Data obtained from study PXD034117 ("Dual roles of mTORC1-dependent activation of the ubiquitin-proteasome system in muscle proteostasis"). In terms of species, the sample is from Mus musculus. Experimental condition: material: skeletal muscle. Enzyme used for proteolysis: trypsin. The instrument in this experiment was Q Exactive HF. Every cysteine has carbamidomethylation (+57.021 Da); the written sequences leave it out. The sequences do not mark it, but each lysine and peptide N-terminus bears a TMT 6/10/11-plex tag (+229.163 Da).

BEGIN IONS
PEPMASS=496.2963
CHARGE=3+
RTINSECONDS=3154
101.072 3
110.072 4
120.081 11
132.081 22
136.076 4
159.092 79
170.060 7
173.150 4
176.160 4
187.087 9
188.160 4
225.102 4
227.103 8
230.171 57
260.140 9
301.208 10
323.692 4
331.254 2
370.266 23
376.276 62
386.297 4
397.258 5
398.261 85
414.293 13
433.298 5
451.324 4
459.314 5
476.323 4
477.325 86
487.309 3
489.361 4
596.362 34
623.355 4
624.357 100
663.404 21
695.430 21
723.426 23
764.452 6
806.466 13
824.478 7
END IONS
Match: PAPEVTWTK, probability 99%
Chemical formula: C64[13C]8H113N13[15N]2O18
Theoretical neutral mass: 1485.8597 Da
Bond coverage: 6 of 8
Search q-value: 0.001
Species: Mus musculus
Precursor neutral mass: 1485.867 Da
What each peak is:
mz,ion
376.276,y1
477.325,y2
663.404,y3
764.452,y4
398.261,b2
624.357,b4
723.426,b5
824.478,b6
459.314,y2-18
323.692,y3-17^2
806.466,b6-18
370.266,a2
596.362,a4
695.430,a5
227.103,internal PE
159.092,immonium W
230.171,cleaved tag